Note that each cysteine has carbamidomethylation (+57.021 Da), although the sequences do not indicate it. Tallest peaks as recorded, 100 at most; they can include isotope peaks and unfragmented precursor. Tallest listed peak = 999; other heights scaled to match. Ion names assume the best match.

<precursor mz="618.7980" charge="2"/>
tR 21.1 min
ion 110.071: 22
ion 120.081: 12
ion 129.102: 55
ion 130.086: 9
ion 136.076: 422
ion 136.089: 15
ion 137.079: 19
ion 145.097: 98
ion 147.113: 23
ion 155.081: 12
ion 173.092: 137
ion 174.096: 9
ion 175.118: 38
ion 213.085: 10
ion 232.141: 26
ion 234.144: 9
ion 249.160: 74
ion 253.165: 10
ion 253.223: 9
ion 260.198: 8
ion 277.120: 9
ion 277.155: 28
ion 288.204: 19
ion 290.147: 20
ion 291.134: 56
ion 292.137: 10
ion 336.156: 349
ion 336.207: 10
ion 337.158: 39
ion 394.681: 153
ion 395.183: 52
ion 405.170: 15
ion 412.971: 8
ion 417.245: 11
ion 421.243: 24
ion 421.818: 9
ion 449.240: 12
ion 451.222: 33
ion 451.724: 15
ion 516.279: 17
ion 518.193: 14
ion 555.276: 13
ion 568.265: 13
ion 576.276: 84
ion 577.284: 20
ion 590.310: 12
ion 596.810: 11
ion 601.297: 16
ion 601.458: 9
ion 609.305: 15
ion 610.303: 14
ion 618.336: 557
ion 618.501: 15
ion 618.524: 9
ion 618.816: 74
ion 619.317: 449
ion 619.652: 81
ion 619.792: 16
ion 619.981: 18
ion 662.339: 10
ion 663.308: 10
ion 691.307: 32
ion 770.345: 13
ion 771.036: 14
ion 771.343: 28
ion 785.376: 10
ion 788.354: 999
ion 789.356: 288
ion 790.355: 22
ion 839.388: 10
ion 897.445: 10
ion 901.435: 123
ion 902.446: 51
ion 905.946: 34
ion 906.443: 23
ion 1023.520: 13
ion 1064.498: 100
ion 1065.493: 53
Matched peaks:
* 175.118 = y(1) +R
* 232.141 = y(2) +G
* 576.276 = y(5) +NTE
* 691.307 = y(6) +D
* 788.354 = y(7) +P
* 394.681 = y(7)^2
* 901.435 = y(8) +L
* 451.222 = y(8)^2
* 1064.498 = y(9) +Y
* 173.092 = b(2) +TA
* 336.156 = b(3) +Y
* 449.240 = b(4) +L
* 770.345 = y(7)-18
* 155.081 = b(2)-18
* 145.097 = a(2)
* 421.243 = a(4)
* 213.085 = int(PD)
* 249.160 = int(YL-28)
* 277.155 = int(YL)
* 136.076 = imm. Y
* 137.079 = imm. Y 13C
* 174.096 = b(2) 13C
* 337.158 = b(3) 13C
* 395.183 = y(7)^2 13C
* 451.724 = y(8)^2 13C
* 577.284 = y(5) 13C
* 789.356 = y(7) 13C
* 790.355 = y(7) 13C2
* 902.446 = y(8) 13C
* 1065.493 = y(9) 13C
Best match: TAYLPDNTEGR (almost certain, 99%)
Modified residues: none; Theoretical neutral mass: 1235.5782 Da; Error: +2.6 ppm; Cleavages seen: 7 of 10; Residues the ladder does not order: T1-A2, N7-E9

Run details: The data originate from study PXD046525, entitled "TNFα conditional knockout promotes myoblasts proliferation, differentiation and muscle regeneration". The biological material was derived from Mus musculus. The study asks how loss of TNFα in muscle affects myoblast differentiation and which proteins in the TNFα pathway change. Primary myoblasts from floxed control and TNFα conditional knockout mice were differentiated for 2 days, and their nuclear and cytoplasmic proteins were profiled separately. The peptides result from digestion with trypsin. Setup: Orbitrap Exploris 480, HCD.